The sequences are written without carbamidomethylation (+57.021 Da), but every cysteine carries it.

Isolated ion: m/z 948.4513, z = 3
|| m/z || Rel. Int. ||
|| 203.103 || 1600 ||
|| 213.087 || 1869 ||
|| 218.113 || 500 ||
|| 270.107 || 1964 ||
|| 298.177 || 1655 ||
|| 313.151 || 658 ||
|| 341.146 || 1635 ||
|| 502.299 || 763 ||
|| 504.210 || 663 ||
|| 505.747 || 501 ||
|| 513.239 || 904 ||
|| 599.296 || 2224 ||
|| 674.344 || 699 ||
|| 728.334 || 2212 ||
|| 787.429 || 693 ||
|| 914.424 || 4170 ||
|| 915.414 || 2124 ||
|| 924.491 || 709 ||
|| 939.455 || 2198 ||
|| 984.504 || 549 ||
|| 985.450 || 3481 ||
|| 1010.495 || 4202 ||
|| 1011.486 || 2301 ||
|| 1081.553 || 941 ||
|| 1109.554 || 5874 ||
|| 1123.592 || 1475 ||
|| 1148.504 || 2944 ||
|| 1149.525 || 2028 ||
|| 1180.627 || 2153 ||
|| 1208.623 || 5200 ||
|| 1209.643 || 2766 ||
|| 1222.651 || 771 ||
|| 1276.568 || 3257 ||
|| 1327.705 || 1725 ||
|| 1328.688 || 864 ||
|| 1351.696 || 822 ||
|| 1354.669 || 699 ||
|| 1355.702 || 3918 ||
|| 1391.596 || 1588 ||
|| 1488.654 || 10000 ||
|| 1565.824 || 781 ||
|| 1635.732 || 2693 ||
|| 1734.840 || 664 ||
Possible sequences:
1. DRPGSPLTDAVVFPDGAYAWEFNYR [99%]
PTMs: none
Intensity explained: 76%
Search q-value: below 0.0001
Precursor neutral mass: 2842.332 Da
Stretches of unproven order: D1-S5, P6-D9, G16-A17, F22-R25
Fragment annotation: y_12 at 1488.654; b_11 at 1109.554; b_12 at 1208.623; b_10 at 1010.495; y_6 at 914.424; b_13 at 1355.702; y_7 at 985.450; y_10 at 1276.568; y_8 at 1148.504; y_13 at 1635.732; y_4 at 599.296; y_5 at 728.334; b_9 at 939.455; a_12 at 1180.627; internal-PDG at 270.107; internal-PD at 213.087; a_13 at 1327.705; internal-SPL at 298.177; internal-PDGA at 341.146; y_11 at 1391.596; a_11 at 1081.553; b_5 at 513.239; internal-PDGAY at 504.210; b_10^2 at 505.747
Likely also present: TTIAM[+15.9949]GEESTEITLEVAQHLGDDLVR (3+, m/z 948.80): b_2 at 203.103; y_4 at 502.299; y_6 at 674.344; y_7 at 787.429; y_8 at 924.491; y_11 at 1222.651; y_12 at 1351.696; y_14 at 1565.824

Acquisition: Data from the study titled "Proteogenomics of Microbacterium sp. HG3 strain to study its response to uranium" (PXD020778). Species: Microbacterium sp. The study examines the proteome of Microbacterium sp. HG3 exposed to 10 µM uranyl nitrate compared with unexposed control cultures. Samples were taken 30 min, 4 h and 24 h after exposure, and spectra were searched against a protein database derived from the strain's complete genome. Conditions of this sample: strain: HG3. The sample was digested using trypsin. The experiment used Q Exactive HF as its mass spectrometer.